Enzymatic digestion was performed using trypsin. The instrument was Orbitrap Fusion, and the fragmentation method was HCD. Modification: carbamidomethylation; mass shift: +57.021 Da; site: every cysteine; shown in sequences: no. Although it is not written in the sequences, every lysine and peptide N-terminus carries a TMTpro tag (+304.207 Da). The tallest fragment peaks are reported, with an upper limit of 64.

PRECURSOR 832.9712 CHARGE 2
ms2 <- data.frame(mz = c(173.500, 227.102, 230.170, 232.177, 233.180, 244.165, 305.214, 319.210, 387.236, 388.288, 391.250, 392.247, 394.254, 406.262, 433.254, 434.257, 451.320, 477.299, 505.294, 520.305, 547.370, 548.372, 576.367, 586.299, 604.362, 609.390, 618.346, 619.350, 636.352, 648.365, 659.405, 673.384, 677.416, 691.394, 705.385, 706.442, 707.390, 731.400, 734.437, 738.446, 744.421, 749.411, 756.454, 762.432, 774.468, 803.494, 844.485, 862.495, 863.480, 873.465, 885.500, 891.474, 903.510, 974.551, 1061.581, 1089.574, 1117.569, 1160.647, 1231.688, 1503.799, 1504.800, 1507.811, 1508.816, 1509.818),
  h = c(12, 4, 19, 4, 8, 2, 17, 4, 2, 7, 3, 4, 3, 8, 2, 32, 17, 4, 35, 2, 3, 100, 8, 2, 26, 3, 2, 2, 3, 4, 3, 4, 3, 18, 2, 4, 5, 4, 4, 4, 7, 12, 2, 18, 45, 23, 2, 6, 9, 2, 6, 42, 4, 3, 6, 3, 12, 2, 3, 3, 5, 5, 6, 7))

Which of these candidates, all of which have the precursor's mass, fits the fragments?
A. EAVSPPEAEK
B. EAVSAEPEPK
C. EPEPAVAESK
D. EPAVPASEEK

(B)

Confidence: very high
Peak identities: internal EP = 227.102, intact tag = 305.214, a1 = 406.262, b1 = 434.257, y1 = 451.320, a2 = 477.299, b2 = 505.294, y2 = 548.372, a3 = 576.367, b3 = 604.362, y3-H2O = 659.405, b4-H2O = 673.384, y3 = 677.416, b4 = 691.394, a5 = 734.437, b5-H2O = 744.421, y4-H2O = 756.454, b5 = 762.432, y4 = 774.468, a6 = 863.480, b6-H2O = 873.465, y5-H2O = 885.500, b6 = 891.474, y5 = 903.510, y6 = 974.551, y7 = 1061.581, a8 = 1089.574, b8 = 1117.569, y8 = 1160.647, y9 = 1231.688